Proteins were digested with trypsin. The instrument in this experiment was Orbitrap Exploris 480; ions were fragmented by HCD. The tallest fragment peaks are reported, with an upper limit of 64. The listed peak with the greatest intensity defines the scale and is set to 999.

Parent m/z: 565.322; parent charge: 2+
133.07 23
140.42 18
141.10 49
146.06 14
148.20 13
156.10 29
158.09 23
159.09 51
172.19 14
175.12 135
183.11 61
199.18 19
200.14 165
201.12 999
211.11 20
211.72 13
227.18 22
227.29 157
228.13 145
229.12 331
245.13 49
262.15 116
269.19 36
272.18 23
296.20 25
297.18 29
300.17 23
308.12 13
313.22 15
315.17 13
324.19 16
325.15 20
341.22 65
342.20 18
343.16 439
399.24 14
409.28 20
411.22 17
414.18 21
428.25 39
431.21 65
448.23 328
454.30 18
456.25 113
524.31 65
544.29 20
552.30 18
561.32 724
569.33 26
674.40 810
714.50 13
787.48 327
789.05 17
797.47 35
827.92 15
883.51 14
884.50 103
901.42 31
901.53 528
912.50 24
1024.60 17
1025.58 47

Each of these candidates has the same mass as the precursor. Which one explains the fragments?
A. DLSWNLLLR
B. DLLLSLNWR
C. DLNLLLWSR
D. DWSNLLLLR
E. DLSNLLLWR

DLNLLLWSR, listed as C. b and y ion matches: 3 for A, 4 for B, 11 for C, 1 for D and 3 for E.

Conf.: secure, 99%
Assignments: y1-NH3 = 158.09, Imm-W = 159.09, y1 = 175.12, internal LL-CO = 199.18, internal LN-CO = 200.14, a2 = 201.12, b2-H2O = 211.11, internal LL = 227.18, internal LN = 228.13, b2 = 229.12, y2-NH3 = 245.13, y2 = 262.15, internal LW-CO = 272.18, internal LW = 300.17, a3 = 315.17, b3-H2O = 325.15, internal LNL = 341.22, b3 = 343.16, a4 = 428.25, y3-NH3 = 431.21, y3 = 448.23, internal LNLL = 454.30, b4 = 456.25, y4-NH3 = 544.29, b5-NH3 = 552.30, y4 = 561.32, b5 = 569.33, y5 = 674.40, y6 = 787.48, y7-NH3 = 884.50, y7 = 901.53